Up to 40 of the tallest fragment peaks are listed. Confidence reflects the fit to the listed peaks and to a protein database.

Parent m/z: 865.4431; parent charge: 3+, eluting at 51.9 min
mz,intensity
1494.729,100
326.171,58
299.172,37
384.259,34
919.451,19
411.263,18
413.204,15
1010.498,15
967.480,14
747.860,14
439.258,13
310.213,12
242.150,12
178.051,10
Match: GIAGIYSPIDIPDTYVSHVYTGGAK
Reliability: 60%
Neutral mass: 2593.307 Da
Ions assigned:
242.150,b3
299.172,b4
326.171,int PID
413.204,int SPID
747.860,y14(2+)
919.451,y9
1010.498,y19(2+)
1494.729,y14

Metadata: In terms of species, the sample is from Amycolatopsis mediterranei S699. Sample conditions: material: cells. enzyme=trypsin. These spectra were measured on Q Exactive.